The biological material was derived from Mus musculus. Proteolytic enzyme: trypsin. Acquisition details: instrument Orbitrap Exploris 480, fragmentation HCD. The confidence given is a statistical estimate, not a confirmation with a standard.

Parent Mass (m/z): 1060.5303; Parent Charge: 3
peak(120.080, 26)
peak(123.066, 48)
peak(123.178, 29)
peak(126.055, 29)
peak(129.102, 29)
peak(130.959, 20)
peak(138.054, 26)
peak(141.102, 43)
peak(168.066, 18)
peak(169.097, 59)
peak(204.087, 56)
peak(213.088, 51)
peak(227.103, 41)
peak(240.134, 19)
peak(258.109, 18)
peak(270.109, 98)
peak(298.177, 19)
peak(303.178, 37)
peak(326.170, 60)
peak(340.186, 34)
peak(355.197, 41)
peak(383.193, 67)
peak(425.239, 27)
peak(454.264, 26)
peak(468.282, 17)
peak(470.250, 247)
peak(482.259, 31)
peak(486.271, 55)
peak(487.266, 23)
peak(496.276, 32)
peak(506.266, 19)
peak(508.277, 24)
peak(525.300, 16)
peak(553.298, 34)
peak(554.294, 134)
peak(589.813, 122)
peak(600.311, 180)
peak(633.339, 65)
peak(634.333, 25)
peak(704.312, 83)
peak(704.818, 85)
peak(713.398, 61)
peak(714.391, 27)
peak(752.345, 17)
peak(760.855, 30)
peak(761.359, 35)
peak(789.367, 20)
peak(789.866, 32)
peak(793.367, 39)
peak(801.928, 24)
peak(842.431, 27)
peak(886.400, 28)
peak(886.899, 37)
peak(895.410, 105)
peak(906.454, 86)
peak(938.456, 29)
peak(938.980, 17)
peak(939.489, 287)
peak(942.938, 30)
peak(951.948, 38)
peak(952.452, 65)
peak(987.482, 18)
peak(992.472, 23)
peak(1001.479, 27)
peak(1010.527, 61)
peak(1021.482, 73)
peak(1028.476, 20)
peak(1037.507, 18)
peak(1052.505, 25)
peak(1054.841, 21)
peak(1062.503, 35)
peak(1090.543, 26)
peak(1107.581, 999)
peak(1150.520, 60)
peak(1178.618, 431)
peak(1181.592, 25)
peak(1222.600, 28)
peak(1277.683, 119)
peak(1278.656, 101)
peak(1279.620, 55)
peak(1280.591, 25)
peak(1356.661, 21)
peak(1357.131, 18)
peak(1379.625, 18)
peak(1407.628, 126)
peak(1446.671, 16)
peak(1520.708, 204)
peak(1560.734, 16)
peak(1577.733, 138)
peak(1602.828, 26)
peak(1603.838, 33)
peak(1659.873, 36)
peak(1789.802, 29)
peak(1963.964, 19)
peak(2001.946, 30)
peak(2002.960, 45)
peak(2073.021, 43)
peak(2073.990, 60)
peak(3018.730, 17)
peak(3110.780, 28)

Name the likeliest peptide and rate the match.
* RETVFC(cam)LDEQELGPDLVAPAPELPAEQR | 0.99

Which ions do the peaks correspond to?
{"imm. F": 120.080, "int. AP-CO": 141.102, "int. AP": 169.097, "int. PD": 213.088, "int. PE": 227.103, "int. APA": 240.134, "int. EQ": 258.109, "int. GPD": 270.109, "y2": 303.178, "int. PDL": 326.170, "int. PEL": 340.186, "int. LGPD": 383.193, "int. PDLV": 425.239, "y8^2+": 470.250, "b4": 486.271, "int. PDLVA": 496.276, "int. PAPEL": 508.277, "y10^2+": 554.294, "y11^2+": 589.813, "y5": 600.311, "b5": 633.339, "b11^2+": 704.312, "b11^2+ 13C": 704.818, "y6": 713.398, "b12-NH3^2+": 752.345, "b12^2+": 760.855, "b12^2+ 13C": 761.359, "b13^2+": 789.367, "b13^2+ 13C": 789.866, "b6": 793.367, "y15^2+": 801.928, "y7": 842.431, "b15-H2O^2+": 886.400, "b15-NH3^2+": 886.899, "b15^2+": 895.410, "b7": 906.454, "y8": 939.489, "b16-H2O^2+": 942.938, "b16^2+": 951.948, "b16^2+ 13C": 952.452, "b17-H2O^2+": 992.472, "b17^2+": 1001.479, "y9": 1010.527, "b8": 1021.482, "b18-NH3^2+": 1028.476, "precursor-NH3^3+": 1054.841, "y10-NH3": 1090.543, "y10": 1107.581, "b9": 1150.520, "y11": 1178.618, "y12": 1277.683, "a11": 1379.625, "b11": 1407.628, "b12": 1520.708, "b13": 1577.733, "y15": 1602.828, "y15 13C": 1603.838, "y16": 1659.873, "b15": 1789.802, "b17": 2001.946, "b17 13C": 2002.960, "b18": 2073.021}

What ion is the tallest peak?
mz=1107.581; ion=y10; description=the last 10 residues (PAPELPAEQR), charge 1+

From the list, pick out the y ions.
y2, y5, y6, y7, y8, y9, y10, y11, y12, y15 and y16.

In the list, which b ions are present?
b4, b5, b6, b7, b8, b9, b11, b12, b13, b15, b16, b17 and b18.